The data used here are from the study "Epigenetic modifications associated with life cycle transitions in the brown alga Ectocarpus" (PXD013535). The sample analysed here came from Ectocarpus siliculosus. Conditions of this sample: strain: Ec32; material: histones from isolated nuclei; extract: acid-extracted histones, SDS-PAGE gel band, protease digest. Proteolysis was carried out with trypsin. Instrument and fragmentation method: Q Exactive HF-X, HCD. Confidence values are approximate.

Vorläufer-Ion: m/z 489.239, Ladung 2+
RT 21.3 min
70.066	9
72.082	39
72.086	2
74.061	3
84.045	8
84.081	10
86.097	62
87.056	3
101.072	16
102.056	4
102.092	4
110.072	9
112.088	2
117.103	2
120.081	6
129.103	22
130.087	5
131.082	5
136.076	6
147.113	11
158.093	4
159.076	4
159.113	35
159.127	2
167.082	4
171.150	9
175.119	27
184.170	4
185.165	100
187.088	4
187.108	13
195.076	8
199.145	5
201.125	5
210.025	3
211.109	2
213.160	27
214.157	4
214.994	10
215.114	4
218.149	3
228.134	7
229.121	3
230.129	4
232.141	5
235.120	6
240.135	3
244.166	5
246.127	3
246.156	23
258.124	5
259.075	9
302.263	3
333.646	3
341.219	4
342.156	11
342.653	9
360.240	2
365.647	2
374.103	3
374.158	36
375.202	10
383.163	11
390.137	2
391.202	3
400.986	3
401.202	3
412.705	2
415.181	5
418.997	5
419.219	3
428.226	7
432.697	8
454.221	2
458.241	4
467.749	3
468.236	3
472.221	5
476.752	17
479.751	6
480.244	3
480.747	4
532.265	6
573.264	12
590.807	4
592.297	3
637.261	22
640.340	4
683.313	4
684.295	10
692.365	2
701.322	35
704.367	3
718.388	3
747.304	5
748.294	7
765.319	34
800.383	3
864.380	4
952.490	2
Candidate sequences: {"LVQM(+15.99)DEAR": 0.99}
Modifications: oxidation on M4 | Source protein: ABC transporter-like (Esi_0120_0048, D7FIH0) | Position in protein: 293-300 | Organism: Ectocarpus siliculosus
Explained peaks:
immonium V: 72.08
immonium E-H2O: 84.05
immonium L/I: 86.10
immonium Q: 101.07
immonium E: 102.06
immonium R-NH3: 112.09
y1-NH3: 158.09
y1: 175.12
a2: 185.17
b2: 213.16
int VQ: 228.13
y2: 246.16
b3: 341.22
y6-H2O(2+): 374.16
y3: 375.20
y6(2+): 383.16
y7(2+): 432.70
y4-H2O: 472.22
y5-CH4SO: 573.26
y5: 637.26
y6-CH4SO: 701.32
y6-H2O: 747.30
y6-NH3: 748.29
y6: 765.32
y7: 864.38